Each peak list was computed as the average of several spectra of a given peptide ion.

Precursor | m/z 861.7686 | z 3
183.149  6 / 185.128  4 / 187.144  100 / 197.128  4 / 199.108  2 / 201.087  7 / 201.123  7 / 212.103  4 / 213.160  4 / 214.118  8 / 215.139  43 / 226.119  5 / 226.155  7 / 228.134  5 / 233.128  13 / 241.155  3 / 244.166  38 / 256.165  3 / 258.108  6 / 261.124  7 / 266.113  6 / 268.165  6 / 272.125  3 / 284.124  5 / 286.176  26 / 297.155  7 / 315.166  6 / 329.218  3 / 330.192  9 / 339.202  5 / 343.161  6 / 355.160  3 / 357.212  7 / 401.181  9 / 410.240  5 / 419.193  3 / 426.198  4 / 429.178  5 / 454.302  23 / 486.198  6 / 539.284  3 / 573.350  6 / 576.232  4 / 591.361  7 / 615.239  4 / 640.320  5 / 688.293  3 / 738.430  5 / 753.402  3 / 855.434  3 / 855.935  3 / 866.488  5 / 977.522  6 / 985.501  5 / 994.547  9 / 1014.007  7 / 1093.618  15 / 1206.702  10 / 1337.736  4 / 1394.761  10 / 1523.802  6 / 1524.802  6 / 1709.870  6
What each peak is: y2 +PK at 244.166; y4 +PL at 454.302; y5 +H at 591.361; y6 +F at 738.430; y7 +Q at 866.488; y8 +Q at 994.547; y9 +V at 1093.618; y10 +I at 1206.702; y11 +M at 1337.736; y12 +G at 1394.761; y13 +E at 1523.802; y15 +GE at 1709.870; y15^2 at 855.434; y17^2 +PY at 985.501; y18^2 +G at 1014.007; b2 +TI at 215.139; b3 +A at 286.176; b4 +A at 357.212; y2-H2O at 226.155; y8-NH3 at 977.522; y13-H2O^2 at 753.402; b2-H2O at 197.128; b3-H2O at 268.165; b4-H2O at 339.202; b5-H2O at 410.240; b6-H2O at 539.284; a2 at 187.144; a4 at 329.218; int. IA at 185.128; int. AE at 201.087; int. IV at 213.160; int. AAA at 214.118; int. VQ at 228.134; int. PY-CO at 233.128; int. IAA at 256.165; int. AEG at 258.108; int. PY at 261.124; int. EGP-H2O at 266.113; int. AAE at 272.125; int. EGP at 284.124; int. AAAE at 343.161; int. AEGP at 355.160; int. PYGEE at 576.232; y15^2+i at 855.935; y13+i at 1524.802
Possible identities: {"TIAAAEGPYGEEGMIVQQFHPLPK": "almost certain"}
Modifications: none
Monoisotopic mass: 2582.2839 Da
Explained intensity: 83%
Bonds covered: 17 of 23
Order not fixed by the main ion series: T1-I2, A5-E6, P8-Y9, G10-E11, P21-L22, P23-K24

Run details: The sample comes from Escherichia coli. Note that fragmentation was by HCD.